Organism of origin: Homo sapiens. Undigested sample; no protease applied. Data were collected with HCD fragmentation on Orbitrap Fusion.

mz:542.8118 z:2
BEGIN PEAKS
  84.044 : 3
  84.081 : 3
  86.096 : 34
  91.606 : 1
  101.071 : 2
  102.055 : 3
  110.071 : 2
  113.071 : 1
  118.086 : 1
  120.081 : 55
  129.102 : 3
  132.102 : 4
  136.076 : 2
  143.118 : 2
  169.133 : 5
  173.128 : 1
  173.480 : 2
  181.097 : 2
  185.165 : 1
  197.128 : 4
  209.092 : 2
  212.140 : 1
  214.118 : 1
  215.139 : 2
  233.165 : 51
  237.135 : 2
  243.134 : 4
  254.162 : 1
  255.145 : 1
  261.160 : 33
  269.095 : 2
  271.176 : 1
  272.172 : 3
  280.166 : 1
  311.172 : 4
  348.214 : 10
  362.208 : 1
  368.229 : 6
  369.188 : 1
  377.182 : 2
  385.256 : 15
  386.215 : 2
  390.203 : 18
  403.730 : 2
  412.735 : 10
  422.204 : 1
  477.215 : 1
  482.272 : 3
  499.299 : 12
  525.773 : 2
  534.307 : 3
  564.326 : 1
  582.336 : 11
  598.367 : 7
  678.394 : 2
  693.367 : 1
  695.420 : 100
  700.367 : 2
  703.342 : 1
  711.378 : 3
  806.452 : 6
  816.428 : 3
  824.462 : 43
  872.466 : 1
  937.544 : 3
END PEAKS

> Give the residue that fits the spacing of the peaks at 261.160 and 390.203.
The separation is 129.043, consistent with glutamate (E) at residue mass 129.043.

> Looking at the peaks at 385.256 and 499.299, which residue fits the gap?
The gap equals 114.043 and corresponds to asparagine (N), which has a residue mass of 114.043.

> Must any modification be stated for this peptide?
No, none.

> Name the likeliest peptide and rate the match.
  FLEPVNPRL (0.99)

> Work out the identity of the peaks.
84.044: immonium E-H2O, 86.096: immonium L/I, 102.055: immonium E, 120.081: immonium F, 132.102: y1, 169.133: internal PV-CO, 197.128: internal PV, 214.118: internal VN, 215.139: internal LE-CO, 233.165: a2, 243.134: internal LE, 254.162: internal PR, 261.160: b2, 271.176: y2-NH3, 311.172: internal PVN, 348.214: y6++, 362.208: a3, 368.229: y3-NH3, 385.256: y3, 390.203: b3, 403.730: y7-H2O++, 412.735: y7++, 482.272: y4-NH3, 499.299: y4, 564.326: internal PVNPR, 598.367: y5, 678.394: y6-NH3, 695.420: y6, 700.367: b6, 806.452: y7-H2O, 824.462: y7, 937.544: y8

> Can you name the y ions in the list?
y1, y3, y4, y5, y6, y7 and y8.

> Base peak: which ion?
Identity of m/z 695.420: y6 - the last 6 residues (PVNPRL), charge 1+.

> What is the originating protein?
Bromodomain adjacent to zinc finger domain protein 2A (BAZ2A, Q9UIF9), residues 1818 to 1826.